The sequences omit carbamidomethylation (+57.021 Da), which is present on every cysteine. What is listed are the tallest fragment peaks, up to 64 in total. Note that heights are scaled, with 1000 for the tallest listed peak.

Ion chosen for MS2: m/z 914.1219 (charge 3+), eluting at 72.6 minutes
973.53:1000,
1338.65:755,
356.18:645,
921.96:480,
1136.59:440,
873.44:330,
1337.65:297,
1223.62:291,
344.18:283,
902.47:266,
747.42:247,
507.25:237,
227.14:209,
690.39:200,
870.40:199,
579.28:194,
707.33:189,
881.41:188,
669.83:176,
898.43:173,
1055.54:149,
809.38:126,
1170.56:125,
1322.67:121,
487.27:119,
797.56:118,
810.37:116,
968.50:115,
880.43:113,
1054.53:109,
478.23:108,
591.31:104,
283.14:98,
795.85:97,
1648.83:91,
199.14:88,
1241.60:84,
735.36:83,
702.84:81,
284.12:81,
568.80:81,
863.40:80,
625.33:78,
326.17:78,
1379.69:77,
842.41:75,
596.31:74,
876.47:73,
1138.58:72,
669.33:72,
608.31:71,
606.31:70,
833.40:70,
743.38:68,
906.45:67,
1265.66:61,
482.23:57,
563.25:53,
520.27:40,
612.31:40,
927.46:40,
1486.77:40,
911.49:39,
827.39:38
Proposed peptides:
- DASPANTGLAPPPTADQYPSVVLSTDR (strong)
Mods: none
Molecular formula: C118H186N32O43
Theoretical neutral mass: 2739.3352 Da
Explained peaks: y9 at 973.53 | y17++ at 921.96 | y10 at 1136.59 | y16++ at 873.44 | int. PPPTAD at 579.28 | b10-NH3 at 881.41 | b10 at 898.43 | b9-H2O at 809.38 | y9++ at 487.27 | b9-NH3 at 810.37 | b10-H2O at 880.43 | y4 at 478.23 | y5 at 591.31 | int. PAN at 283.14 | y15 at 1648.83 | y10++ at 568.80 | y12 at 1379.69 | b9 at 827.39

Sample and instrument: Species in the dataset: Homo sapiens and Mus musculus. Sample details: strain: hiPSC-derived induced neurons; material: induced neurons; time: 3 weeks; extract: postsynaptic density fraction. Digested with trypsin. Instrument = Q Exactive; fragmentation = HCD.